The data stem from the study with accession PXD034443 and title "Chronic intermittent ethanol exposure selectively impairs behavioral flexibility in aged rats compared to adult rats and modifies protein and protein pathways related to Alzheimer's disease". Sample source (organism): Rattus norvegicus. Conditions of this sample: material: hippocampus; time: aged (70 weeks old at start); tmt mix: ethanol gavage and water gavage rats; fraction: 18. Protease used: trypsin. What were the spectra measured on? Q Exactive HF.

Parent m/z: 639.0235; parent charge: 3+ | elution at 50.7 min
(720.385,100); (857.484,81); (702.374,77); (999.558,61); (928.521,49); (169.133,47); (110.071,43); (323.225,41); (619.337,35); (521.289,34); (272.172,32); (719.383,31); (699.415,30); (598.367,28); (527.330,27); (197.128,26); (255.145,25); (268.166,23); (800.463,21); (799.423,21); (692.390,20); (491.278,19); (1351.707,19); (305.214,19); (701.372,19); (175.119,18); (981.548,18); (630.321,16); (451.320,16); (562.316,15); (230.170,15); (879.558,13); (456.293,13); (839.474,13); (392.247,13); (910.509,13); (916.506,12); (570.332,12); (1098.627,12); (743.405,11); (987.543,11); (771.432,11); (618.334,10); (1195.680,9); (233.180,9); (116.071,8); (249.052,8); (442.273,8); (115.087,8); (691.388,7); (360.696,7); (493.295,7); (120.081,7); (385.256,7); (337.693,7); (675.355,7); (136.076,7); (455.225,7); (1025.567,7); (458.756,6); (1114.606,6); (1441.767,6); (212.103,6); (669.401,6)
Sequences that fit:
1) (tmtpro)-GEAGTPVAAGTTAAAIPR, confident, 99%
Modifications: a TMTpro tag on the N-terminus
Molecular formula: C76[13C]7H140N22[15N]2O27
Precursor mass error: -0.4 ppm
Source protein: Numb-like protein (Numbl, A1L1I3)
Residues: 275-292
Protein's organism: Rattus norvegicus
Neutral mass: 1914.049 Da
Order not shown by the fragments: G1-E2
Marked peaks:
175.12  y1 +R
272.17  y2 +P
385.26  y3 +I
456.29  y4 +A
527.33  y5 +A
598.37  y6 +A
699.42  y7 +T
800.46  y8 +T
857.48  y9 +G
928.52  y10 +A
999.56  y11 +A
1098.63  y12 +V
1195.68  y13 +P
491.28  b2 +(tmtpro)-GE
562.32  b3 +A
619.34  b4 +G
720.39  b5 +T
916.51  b7 +PV
987.54  b8 +A
255.15  y2-NH3
839.47  y9-H2O
910.51  y10-H2O
981.55  y11-H2O
702.37  b5-H2O
799.42  b6-H2O
1441.77  b14-H2O
692.39  a5
169.13  internal PV-CO
197.13  internal PV
268.17  internal PVA
305.21  intact tag